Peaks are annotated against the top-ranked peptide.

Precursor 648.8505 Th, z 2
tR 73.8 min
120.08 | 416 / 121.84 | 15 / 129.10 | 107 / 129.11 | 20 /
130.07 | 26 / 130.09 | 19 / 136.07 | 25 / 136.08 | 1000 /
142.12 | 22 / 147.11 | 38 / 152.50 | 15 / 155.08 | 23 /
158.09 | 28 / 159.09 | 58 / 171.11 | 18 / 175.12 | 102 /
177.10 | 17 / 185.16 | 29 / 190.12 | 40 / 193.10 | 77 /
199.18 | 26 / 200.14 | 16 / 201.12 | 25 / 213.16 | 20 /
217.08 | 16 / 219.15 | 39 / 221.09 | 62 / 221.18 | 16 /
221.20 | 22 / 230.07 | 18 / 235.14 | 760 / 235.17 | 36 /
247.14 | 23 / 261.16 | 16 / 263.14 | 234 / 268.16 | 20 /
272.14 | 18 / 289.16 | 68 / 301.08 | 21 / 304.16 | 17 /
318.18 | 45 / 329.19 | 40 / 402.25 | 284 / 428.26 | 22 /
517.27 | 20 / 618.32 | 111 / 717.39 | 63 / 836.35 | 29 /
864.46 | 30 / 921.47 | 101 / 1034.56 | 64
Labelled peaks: [(175.12, "y1"), (289.16, "y3"), (402.25, "y4"), (517.27, "y5"), (618.32, "y6"), (717.39, "y7"), (864.46, "y8"), (921.47, "y9"), (1034.56, "y10"), (263.14, "b2"), (158.09, "y1-NH3"), (272.14, "y3-NH3"), (235.14, "a2"), (171.11, "int LG"), (185.16, "int VL-CO"), (201.12, "int VT"), (213.16, "int VL"), (217.08, "int TD"), (219.15, "int FV-CO"), (247.14, "int FV"), (304.16, "int GFV"), (318.18, "int LGF"), (120.08, "Imm-F"), (136.08, "Imm-Y")]
Candidate: YVLGFVTDIGGR [99%]
Elemental formula: C60H93N15O17
Theoretical neutral mass: 1295.6874 Da
Precursor error: -0.7 ppm
Cleavages seen: 9 of 11
Order not fixed by the main ion series: Y1-V2

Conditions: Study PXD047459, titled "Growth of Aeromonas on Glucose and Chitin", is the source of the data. Organisms in this study: Aeromonas bestiarum and Aeromonas rivuli. Recorded for this sample: strain: DSM 13956; material: culture supernatant (secretome); medium: M9 minimal medium with amorphous chitin 0.5 g/L. The proteins had been digested by trypsin. Acquired on Q Exactive HF with HCD.